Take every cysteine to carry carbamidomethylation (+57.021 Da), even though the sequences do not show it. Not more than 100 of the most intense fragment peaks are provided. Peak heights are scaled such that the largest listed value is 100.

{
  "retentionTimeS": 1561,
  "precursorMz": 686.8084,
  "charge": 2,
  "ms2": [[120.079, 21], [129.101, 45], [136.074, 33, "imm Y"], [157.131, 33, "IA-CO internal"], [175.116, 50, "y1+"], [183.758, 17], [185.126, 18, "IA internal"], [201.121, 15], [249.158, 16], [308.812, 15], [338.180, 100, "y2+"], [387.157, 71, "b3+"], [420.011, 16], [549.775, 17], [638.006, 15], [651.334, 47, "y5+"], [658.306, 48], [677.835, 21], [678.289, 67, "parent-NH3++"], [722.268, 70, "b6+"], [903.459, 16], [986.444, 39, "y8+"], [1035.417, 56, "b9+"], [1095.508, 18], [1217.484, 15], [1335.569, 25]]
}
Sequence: RDDGYDIAEYR (good, 90%)
Modified residues: none | Elemental formula: C58H85N17O22 | Theoretical neutral mass: 1371.6055 Da | Precursor error: -2.4 ppm | Share of listed intensity explained: 65% | Residues the ladder does not order: R1-D3, G4-D6, I7-E9

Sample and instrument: Digestion enzyme: trypsin. The instrument was Orbitrap Exploris 480, and the fragmentation method was HCD.